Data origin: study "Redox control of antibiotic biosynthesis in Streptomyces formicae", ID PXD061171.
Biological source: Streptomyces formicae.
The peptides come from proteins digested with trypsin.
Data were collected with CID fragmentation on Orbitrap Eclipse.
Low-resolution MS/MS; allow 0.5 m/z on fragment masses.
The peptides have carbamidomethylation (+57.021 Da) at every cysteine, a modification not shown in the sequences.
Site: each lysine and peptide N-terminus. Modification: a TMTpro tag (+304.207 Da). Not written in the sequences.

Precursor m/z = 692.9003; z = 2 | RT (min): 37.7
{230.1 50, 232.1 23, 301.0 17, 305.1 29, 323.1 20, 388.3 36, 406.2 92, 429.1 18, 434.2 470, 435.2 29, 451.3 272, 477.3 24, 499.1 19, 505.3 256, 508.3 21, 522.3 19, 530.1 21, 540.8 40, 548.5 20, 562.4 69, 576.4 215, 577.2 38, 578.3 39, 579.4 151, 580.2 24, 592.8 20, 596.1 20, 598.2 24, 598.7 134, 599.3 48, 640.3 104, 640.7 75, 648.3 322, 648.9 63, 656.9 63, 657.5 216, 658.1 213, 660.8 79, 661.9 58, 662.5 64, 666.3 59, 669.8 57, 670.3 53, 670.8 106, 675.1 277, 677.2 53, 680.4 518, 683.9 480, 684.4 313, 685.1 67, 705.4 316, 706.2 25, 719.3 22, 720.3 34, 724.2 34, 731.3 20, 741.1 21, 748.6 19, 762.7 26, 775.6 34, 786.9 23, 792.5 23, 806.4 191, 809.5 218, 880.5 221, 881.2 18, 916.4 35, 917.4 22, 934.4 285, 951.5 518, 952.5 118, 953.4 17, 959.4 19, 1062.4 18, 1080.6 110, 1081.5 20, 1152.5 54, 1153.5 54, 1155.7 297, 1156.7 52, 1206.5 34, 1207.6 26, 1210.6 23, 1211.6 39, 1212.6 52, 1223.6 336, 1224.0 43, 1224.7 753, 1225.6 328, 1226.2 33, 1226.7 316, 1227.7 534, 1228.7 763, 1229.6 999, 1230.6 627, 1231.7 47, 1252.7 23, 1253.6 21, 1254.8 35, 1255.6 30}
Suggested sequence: EAAETQK [almost certain, 99%]
Mods: only the fixed ones
Chemical formula: C47[13C]14H103N11[15N]4O20
Mass error: +0.4 ppm
Share of listed intensity explained: 34%
Taxon: Streptomyces formicae
Marked peaks:
y(6): 951.5
y(3): 680.4
prec-H2O²⁺: 683.9
b(1): 434.2
b(4): 705.4
b(6): 934.4
y(1): 451.3
b(2): 505.3
y(5): 880.5
y(4): 809.5
b(3): 576.4
b(5): 806.4
y(2): 579.4
y(6) iso1: 952.5
a(1): 406.2
y(2)-NH3: 562.4
y(3)-H2O: 662.5
b(3) iso1: 577.2
b(1) iso1: 435.2
b(4) iso1: 706.2
a(2): 477.3
y(4)-NH3: 792.5